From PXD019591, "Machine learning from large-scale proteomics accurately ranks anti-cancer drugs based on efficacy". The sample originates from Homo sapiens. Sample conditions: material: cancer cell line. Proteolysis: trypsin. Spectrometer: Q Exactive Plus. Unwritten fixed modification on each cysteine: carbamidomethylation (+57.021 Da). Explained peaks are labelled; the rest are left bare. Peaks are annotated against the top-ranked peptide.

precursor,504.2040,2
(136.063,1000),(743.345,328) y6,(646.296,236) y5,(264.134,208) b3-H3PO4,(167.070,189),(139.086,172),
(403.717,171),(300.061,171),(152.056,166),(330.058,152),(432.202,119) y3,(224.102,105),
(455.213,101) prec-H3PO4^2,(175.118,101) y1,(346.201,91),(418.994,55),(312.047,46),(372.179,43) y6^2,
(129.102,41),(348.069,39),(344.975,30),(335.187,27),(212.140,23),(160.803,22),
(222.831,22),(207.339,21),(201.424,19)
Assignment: S(+79.97)PPVDCPR
Confidence in the match: 99%
Error: -0.9 ppm
Share of listed intensity explained: 31%
Bonds covered: 4 of 7
Observed mass: 1006.393 Da